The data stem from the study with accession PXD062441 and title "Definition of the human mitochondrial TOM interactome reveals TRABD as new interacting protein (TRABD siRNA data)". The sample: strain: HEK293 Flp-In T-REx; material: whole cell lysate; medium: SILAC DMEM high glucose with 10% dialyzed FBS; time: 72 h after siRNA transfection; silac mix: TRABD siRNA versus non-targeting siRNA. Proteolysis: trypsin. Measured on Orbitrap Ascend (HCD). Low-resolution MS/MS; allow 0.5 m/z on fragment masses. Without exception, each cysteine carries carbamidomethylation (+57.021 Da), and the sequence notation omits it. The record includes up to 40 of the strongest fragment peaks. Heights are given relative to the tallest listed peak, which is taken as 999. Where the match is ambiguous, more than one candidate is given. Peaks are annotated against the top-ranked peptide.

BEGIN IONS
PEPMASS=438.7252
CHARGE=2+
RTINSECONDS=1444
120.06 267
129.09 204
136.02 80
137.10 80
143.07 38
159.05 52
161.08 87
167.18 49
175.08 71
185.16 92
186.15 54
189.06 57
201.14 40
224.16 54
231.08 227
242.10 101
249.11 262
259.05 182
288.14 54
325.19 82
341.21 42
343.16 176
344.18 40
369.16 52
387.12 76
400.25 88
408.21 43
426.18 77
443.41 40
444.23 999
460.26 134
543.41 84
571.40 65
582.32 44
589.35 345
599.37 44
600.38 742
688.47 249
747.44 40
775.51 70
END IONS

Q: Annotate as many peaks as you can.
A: 120.06 = immonium F, 167.18 = y1-H2O, 185.16 = y1, 224.16 = y2-H2O, 242.10 = y2, 249.11 = a2, 259.05 = b2-H2O, 325.19 = y3-H2O, 343.16 = y3, 426.18 = y4-H2O, 444.23 = y4, 543.41 = y5, 582.32 = y6-H2O, 600.38 = y6, 747.44 = y7

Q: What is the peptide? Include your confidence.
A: EFGVTTGR[Label:13C(6)15N(4)]
How sure: very strong

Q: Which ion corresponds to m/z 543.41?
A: The ion observed at m/z 543.41 is y5. It represents the last 5 residues (VTTGR), charge 1+.

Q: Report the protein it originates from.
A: Adenylosuccinate synthetase isozyme 2 (ADSS2, P30520), residues 327 to 334.

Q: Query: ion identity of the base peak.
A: The m/z 444.23 peak is y4, meaning the last 4 residues (TTGR), charge 1+.

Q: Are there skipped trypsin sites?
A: Zero missed sites.